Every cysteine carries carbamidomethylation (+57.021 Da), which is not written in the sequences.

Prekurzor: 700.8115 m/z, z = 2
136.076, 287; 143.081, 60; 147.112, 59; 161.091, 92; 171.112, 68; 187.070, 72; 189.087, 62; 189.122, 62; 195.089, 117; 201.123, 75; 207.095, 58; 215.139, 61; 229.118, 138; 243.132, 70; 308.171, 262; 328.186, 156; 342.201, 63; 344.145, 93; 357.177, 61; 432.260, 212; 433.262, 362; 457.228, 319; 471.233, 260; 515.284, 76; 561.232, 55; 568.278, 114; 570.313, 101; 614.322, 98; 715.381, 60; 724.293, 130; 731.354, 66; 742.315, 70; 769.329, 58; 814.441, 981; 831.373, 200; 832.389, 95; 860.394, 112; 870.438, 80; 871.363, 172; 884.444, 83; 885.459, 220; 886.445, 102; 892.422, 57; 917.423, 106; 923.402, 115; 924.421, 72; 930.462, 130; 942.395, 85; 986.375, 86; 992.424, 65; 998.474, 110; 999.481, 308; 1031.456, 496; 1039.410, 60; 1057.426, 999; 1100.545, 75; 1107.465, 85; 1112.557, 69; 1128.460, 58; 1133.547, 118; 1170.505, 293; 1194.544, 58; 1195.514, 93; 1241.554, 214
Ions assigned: [(207.095, "y2 +ST"), (195.089, "b2 +GH"), (308.171, "b3 +L"), (471.233, "b4 +Y"), (568.278, "b5 +P"), (731.354, "b6 +Y"), (860.394, "b7 +E"), (917.423, "b8 +G"), (1031.456, "b9 +N"), (1194.544, "b10 +Y"), (189.087, "y2-H2O"), (357.177, "b6-H2O++"), (561.232, "internal-PYEGN"), (724.293, "internal-PYEGNY"), (136.076, "immonium Y")]
Best match: GHLYPYEGNYST
Match probability: 0.99
Monoisotopic mass: 1399.6044 Da | Cleavages seen: 9 of 11 | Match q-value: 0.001 | Observed mass: 1399.608 Da

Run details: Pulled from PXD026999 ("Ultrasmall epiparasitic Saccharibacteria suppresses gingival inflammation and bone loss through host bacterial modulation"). The sample analysed here came from Schaalia odontolytica. The sample: material: cell wall; medium: brain heart infusion (BHI) broth; time: 24 h growth; extract: mutanolysin-released cell wall proteins. Enzyme: trypsin. Data were collected on Orbitrap Fusion.